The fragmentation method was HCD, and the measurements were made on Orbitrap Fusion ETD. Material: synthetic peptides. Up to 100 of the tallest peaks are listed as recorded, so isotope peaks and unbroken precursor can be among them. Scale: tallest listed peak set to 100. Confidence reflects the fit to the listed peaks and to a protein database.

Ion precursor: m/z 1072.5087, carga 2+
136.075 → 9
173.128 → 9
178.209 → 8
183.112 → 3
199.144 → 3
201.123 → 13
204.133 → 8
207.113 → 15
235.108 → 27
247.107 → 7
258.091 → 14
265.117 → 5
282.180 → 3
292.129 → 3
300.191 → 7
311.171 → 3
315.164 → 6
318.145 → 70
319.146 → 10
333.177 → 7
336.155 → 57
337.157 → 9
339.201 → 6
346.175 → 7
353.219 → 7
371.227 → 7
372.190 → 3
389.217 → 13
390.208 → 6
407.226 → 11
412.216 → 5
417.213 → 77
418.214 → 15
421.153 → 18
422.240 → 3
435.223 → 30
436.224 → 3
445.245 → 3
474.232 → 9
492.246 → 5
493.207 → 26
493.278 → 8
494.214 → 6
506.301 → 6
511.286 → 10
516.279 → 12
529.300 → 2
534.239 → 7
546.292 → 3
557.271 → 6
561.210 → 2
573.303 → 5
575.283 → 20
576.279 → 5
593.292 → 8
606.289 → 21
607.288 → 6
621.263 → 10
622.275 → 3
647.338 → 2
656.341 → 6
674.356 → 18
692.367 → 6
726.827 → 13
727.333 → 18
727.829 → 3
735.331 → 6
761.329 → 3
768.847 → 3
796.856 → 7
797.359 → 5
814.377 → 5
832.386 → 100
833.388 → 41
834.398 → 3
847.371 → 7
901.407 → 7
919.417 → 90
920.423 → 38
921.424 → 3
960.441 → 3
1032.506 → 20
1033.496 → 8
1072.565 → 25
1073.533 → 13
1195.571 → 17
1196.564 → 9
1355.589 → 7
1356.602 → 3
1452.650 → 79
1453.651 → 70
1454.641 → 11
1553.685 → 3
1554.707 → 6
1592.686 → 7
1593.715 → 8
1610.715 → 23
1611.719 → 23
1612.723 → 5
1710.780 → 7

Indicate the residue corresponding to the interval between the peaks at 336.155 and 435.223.
Spacing 99.068 -> valine (V), residue mass 99.068.

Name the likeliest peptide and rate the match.
  AYTVVGTPC[Carbamidomethyl]YISPELC[Carbamidomethyl]EGK (0.99)

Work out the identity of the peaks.
- 136.075: immonium Y
- 173.128: TV-CO internal
- 183.112: TV-H2O internal
- 199.144: VV internal
- 201.123: TV internal
- 204.133: y2
- 207.113: a2
- 235.108: b2
- 247.107: YT-H2O internal
- 258.091: PC[Carbamidomethyl] internal
- 265.117: YT internal
- 282.180: TVV-H2O internal
- 300.191: TVV internal
- 315.164: y3-H2O
- 318.145: b3-H2O
- 319.146: b3-H2O+i
- 333.177: y3
- 336.155: b3
- 337.157: b3+i
- 407.226: a4
- 417.213: b4-H2O
- 418.214: b4-H2O+i
- 421.153: PC[Carbamidomethyl]Y internal
- 435.223: b4
- 436.224: b4+i
- 493.207: y4
- 494.214: y4+i
- 516.279: b5-H2O
- 534.239: PC[Carbamidomethyl]YI internal
- 573.303: b6-H2O
- 606.289: y5
- 607.288: y5+i
- 621.263: PC[Carbamidomethyl]YIS internal
- 622.275: PC[Carbamidomethyl]YIS internal+i
- 674.356: b7-H2O
- 692.367: b7
- 726.827: y12^2
- 727.333: y12^2+i
- 727.829: y12^2+2i
- 735.331: y6
- 796.856: y14-H2O^2
- 797.359: y14-H2O^2+i
- 814.377: y7-H2O
- 832.386: y7
- 833.388: y7+i
- 834.398: y7+2i
- 901.407: y8-H2O
- 919.417: y8
- 920.423: y8+i
- 921.424: y8+2i
- 1032.506: y9
- 1033.496: y9+i
- 1195.571: y10
- 1196.564: y10+i
- 1355.589: y11
- 1356.602: y11+i
- 1452.650: y12
- 1453.651: y12+i
- 1454.641: y12+2i
- 1553.685: y13
- 1610.715: y14
- 1611.719: y14+i
- 1612.723: y14+2i